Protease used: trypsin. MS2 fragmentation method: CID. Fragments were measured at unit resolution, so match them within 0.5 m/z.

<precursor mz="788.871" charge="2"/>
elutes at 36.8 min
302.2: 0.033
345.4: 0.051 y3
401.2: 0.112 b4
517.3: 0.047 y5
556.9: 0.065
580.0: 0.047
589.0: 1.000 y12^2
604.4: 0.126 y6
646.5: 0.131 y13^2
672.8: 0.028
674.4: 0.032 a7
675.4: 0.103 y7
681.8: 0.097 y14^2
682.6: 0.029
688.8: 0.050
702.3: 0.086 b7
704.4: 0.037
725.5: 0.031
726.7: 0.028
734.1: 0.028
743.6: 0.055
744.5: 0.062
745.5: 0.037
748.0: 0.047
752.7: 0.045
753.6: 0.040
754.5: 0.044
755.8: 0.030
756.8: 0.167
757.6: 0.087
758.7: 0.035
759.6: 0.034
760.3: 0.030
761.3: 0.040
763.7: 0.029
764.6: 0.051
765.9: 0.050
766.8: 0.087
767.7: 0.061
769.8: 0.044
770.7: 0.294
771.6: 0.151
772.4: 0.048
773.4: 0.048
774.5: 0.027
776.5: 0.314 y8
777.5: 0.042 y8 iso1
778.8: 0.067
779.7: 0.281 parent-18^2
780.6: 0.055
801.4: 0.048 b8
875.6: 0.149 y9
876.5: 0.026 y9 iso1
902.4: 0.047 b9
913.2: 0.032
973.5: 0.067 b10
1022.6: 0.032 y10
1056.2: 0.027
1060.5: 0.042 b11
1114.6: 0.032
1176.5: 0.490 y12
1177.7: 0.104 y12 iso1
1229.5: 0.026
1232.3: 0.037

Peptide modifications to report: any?
Yes, modified as follows: oxidation on M7.

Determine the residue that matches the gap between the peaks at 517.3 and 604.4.
Peak-to-peak difference 87.1; matches serine (S), residue mass 87.0.

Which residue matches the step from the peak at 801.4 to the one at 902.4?
The gap comes to 101.0. The residue that fits is threonine (T), residue mass 101.0.

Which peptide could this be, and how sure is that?
VDADPGM[Oxidation]VTASGDGLR
ID confidence: 99%

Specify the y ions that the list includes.
y3, y5, y6, y7, y8, y9, y10, y12, y13 and y14.

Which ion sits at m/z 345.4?
mz=345.4; ion=y3; description=the last 3 residues (GLR), charge 1+

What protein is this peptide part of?
Filamin-C (CGI_10003521, K1PW06), residues 2797 to 2812 (not unique: other genes encoding it, 2).

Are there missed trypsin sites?
Missed sites: 0.